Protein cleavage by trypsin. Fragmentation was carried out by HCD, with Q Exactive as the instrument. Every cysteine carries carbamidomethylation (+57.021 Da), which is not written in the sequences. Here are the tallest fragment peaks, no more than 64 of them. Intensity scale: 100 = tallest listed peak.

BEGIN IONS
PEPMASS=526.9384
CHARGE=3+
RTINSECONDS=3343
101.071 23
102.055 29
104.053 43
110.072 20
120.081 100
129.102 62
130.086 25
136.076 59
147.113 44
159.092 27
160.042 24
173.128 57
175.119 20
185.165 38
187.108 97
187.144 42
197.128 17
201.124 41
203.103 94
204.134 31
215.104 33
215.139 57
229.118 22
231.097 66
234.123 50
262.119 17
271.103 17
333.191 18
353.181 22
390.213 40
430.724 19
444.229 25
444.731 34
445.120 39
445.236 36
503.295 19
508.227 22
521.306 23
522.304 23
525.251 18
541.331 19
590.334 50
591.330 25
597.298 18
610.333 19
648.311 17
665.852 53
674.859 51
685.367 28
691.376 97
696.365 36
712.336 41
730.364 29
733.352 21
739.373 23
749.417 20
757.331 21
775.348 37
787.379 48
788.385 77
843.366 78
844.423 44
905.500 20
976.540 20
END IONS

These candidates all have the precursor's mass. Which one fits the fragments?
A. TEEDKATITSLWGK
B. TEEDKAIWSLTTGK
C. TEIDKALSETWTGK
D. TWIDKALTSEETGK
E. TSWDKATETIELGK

Answer: A

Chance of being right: 0.99
Fragment annotation: y1 = 147.113, y2 = 204.134, y3 = 390.213, y4 = 503.295, y5 = 590.334, y6 = 691.376, y8 = 905.500, y9 = 976.540, y11^2 = 610.333, y12^2 = 674.859, y13^2 = 739.373, b2 = 231.097, b7 = 775.348, y1-H2O = 129.102, y1-NH3 = 130.086, y2-NH3 = 187.108, y12-H2O^2 = 665.852, y13-H2O^2 = 730.364, b7-H2O = 757.331, a2 = 203.103, imm(E) = 102.055, imm(W) = 159.092